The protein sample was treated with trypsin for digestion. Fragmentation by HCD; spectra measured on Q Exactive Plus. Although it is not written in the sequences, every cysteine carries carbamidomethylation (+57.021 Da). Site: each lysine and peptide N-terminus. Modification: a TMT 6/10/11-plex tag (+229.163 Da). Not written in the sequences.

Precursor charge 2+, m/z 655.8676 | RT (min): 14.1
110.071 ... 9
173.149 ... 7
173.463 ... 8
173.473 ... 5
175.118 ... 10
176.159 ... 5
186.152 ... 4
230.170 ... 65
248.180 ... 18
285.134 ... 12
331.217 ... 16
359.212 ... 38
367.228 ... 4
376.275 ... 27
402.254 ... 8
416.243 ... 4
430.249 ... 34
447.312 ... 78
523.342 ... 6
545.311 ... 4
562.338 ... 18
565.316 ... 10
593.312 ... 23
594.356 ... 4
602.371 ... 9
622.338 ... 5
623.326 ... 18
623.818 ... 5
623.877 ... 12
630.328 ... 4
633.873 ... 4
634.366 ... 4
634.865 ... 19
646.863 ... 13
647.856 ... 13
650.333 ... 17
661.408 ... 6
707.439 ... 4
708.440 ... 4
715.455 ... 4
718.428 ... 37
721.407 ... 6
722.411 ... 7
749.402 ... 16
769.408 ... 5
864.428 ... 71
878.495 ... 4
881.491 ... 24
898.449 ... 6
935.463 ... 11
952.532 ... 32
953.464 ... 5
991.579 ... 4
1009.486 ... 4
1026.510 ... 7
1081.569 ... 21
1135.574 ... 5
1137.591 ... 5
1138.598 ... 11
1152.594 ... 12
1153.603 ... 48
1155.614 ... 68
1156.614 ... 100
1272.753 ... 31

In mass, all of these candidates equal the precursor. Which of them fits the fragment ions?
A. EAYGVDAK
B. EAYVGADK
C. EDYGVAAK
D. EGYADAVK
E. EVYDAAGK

A, which is EAYGVDAK. Matched ions (b and y): 14 for A, 10 for B, 6 for C, 6 for D and 4 for E.

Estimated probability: 0.99
Peak labels: {"y1": 376.275, "y2": 447.312, "y3": 562.338, "y4": 661.408, "y5": 718.428, "y6": 881.491, "y7": 952.532, "b1": 359.212, "b2": 430.249, "b3": 593.312, "b4": 650.333, "b5": 749.402, "b6": 864.428, "b7": 935.463, "y3-NH3": 545.311, "a1": 331.217, "a2": 402.254, "a3": 565.316, "a4": 622.338, "a5": 721.407, "prec-H2O^2": 646.863, "tag ion": 230.170}